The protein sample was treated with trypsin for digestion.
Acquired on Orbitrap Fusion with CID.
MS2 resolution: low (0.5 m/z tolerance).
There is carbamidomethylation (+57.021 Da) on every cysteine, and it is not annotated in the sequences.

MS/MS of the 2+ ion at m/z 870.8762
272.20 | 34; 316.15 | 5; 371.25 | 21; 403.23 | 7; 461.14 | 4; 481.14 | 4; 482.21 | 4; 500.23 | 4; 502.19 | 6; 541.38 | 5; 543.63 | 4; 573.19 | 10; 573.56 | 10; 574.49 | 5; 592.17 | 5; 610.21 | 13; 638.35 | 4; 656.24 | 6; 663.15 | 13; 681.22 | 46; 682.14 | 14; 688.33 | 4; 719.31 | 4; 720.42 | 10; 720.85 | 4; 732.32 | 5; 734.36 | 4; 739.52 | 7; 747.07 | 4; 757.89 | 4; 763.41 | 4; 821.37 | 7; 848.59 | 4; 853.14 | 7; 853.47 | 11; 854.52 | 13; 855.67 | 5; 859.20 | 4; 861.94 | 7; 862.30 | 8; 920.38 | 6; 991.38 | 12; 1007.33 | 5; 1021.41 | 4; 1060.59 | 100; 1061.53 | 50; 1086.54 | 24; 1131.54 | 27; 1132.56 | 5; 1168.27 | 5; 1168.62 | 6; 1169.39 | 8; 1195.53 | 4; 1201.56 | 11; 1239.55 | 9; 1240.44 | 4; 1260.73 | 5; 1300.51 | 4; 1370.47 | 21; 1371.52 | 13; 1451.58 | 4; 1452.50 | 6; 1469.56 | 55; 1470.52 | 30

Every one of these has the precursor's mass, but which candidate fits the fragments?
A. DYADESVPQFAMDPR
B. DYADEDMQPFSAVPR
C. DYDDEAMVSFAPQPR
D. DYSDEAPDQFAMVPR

The answer is D. The b and y ions that match come to 8 for A, 7 for B, 4 for C and 20 for D.

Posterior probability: 0.99
Identified fragments: 272.20 -> y2 | 371.25 -> y3 | 481.14 -> b4 | 482.21 -> y8^2+ | 502.19 -> y4 | 573.19 -> y5 | 592.17 -> b5-H2O | 610.21 -> b5 | 663.15 -> b6-H2O | 681.22 -> b6 | 682.14 -> b6 iso1 | 688.33 -> y12^2+ | 720.42 -> y6 | 848.59 -> y7 | 861.94 -> p-H2O^2+ | 1021.41 -> b9 | 1060.59 -> y9 | 1061.53 -> y9 iso1 | 1131.54 -> y10 | 1132.56 -> y10 iso1 | 1239.55 -> b11 | 1240.44 -> b11 iso1 | 1260.73 -> y11 | 1370.47 -> b12 | 1371.52 -> b12 iso1 | 1451.58 -> b13-H2O | 1452.50 -> b13-NH3 | 1469.56 -> b13 | 1470.52 -> b13 iso1